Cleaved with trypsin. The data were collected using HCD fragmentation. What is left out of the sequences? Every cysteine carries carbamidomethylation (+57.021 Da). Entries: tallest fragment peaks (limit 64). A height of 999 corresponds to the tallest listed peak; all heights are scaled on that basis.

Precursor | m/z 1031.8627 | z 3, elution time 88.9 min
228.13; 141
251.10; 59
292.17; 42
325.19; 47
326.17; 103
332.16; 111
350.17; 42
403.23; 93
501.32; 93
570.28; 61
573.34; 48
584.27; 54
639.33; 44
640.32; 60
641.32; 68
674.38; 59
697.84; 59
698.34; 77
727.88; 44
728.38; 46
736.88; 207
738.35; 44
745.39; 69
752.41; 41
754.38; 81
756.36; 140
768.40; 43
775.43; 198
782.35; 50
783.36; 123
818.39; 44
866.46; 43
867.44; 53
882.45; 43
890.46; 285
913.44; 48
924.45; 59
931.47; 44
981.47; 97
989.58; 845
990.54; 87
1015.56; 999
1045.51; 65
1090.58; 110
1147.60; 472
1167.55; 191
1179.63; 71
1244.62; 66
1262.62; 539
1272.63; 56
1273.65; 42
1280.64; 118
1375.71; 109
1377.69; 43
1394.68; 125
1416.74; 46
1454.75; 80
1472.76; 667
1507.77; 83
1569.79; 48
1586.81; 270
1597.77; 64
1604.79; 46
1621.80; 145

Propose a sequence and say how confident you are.
YSVYKDPAGWLNINPIN(deam)GTVDTTAVLDR - 90%

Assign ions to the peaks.
y14 = 1472.76, y12 = 1262.62, y11 = 1147.60, y8 = 890.46, y15 = 1586.81, y14^2 = 736.88, y7 = 775.43, b10 = 1167.55, b14 = 1621.80, int(LN) = 228.13, b6 = 756.36, b12 = 1394.68, b11 = 1280.64, b3-18 = 332.16, y10 = 1090.58, y13 = 1375.71, int(PIN(deam)) = 326.17, b9 = 981.47, y3 = 403.23, b13 = 1507.77, y14-18 = 1454.75, b12^2+i = 698.34, y12-18 = 1244.62, b2 = 251.10, b8 = 924.45, b12^2 = 697.84, y6 = 674.38, y15-17 = 1569.79, int(INP) = 325.19, b14-17 = 1604.79, y14-17^2 = 728.38, int(PAGWLN) = 639.33, y14-18^2 = 727.88, b6-18 = 738.35, b3 = 350.17, int(YK) = 292.17

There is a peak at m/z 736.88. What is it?
Peak at m/z 736.88, assigned y14^2: the last 14 residues (PINGTVDTTAVLDR), charge 2+.

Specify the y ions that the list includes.
y3, y6, y7, y8, y10, y11, y12, y13, y14 and y15.

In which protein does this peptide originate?
Cadherin-13 (CDH13, P55290), residues 514 to 541.

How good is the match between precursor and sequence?
We calculate m/z 1031.8558, so the error is +6.7 ppm.